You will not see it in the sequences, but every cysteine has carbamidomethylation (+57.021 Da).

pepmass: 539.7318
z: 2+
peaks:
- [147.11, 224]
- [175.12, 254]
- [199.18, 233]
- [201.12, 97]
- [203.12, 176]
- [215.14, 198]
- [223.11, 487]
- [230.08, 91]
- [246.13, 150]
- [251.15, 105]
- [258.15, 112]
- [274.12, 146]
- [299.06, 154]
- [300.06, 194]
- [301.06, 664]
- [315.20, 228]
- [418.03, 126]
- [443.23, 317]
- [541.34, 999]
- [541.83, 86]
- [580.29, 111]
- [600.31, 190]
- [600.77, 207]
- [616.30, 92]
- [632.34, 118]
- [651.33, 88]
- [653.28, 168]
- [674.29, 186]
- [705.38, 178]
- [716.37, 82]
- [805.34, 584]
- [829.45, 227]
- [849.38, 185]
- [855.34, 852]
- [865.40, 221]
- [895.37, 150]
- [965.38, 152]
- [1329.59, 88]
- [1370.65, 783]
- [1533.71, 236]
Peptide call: ICMN(deam)EDPAK
Est. probability: 0.95
PTMs: deamidation on N4
Formula: C43H71N11O17S2
Calculated mass: 1077.4471 Da
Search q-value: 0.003
Ions assigned: 147.11 = y_1 | 315.20 = y_3 | 674.29 = y_6 | 805.34 = y_7 | 965.38 = y_8 | 274.12 = b_2 | 201.12 = y_2-NH3 | 246.13 = a_2

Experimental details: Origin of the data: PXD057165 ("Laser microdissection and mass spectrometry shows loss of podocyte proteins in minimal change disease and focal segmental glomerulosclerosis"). Species of origin: Homo sapiens. The sample: material: kidney glomeruli (laser-microdissected, FFPE biopsy); clinical group: membranous nephropathy. Digestion protease: trypsin. The spectra were recorded on Q Exactive.